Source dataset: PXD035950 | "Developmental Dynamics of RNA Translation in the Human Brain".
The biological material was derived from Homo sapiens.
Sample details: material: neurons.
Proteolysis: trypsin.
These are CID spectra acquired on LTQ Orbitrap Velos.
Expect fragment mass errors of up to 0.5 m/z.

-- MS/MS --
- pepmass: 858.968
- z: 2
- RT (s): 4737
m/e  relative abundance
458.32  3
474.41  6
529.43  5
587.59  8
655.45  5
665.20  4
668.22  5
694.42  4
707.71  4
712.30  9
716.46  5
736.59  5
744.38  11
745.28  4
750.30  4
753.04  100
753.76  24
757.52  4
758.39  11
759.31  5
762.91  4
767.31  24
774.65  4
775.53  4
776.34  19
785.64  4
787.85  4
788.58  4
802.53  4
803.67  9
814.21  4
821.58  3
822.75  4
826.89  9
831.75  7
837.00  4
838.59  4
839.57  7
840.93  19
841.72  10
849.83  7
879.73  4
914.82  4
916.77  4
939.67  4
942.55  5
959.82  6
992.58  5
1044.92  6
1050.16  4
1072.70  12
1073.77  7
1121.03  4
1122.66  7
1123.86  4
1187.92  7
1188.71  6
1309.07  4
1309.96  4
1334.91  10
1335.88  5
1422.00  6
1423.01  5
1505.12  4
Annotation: [(474.41, "y4"), (587.59, "y5"), (716.46, "y6"), (744.38, "y13-H2O(2+)"), (753.04, "y13(2+)"), (785.64, "y7-H2O"), (803.67, "y7"), (914.82, "b8"), (916.77, "y8"), (1505.12, "y13")]
Putative peptide: IVPVTYQLSELNQGR (confidence 99%)
Modified residues: none; Formula: C76H125N21O24; Theoretical neutral mass: 1715.9206 Da; Backbone bonds with an ion: 6 of 14; Protein's organism: Homo sapiens; Residues the ladder does not order: I1-V2, P3-Q7, N12-R15